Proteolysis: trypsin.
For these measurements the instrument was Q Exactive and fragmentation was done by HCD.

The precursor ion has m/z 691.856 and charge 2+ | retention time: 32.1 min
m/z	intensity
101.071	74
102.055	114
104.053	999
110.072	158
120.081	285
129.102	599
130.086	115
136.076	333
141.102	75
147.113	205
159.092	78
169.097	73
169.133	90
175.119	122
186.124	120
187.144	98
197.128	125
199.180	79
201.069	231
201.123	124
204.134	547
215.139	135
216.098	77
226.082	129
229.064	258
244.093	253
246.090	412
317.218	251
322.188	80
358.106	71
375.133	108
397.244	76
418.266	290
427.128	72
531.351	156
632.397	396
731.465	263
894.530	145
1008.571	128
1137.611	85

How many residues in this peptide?
12 residues.

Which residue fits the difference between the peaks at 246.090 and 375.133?
The residue matching the gap of 129.043 is glutamate (E), residue mass 129.043.

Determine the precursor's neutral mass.
In daltons, 1381.697, from (m/z − 1.00728) × 2.

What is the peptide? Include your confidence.
#1 MNENYVTLTIGK (prob. 0.99)

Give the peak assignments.
ion	m/z
immonium E	102.055
immonium M	104.053
y1-H2O+	129.102
y1-NH3+	130.086
immonium Y	136.076
y1+	147.113
y2-H2O+	186.124
internal-TL-CO	187.144
internal-TL-H2O	197.128
internal-VT	201.123
y2+	204.134
internal-TL	215.139
internal-NE-CO	216.098
internal-NE-H2O	226.082
b2-NH3+	229.064
internal-NE	244.093
b2+	246.090
y3+	317.218
b3-NH3+	358.106
b3+	375.133
y4+	418.266
y5+	531.351
y6+	632.397
y7+	731.465
y8+	894.530
y9+	1008.571
y10+	1137.611

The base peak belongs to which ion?
m/z 104.053, ion immonium M, the immonium ion of methionine.

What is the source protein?
Methylglyoxal synthase (mgsA, C7G800), residues 4 to 15; it is shared, with other genes numbering 1.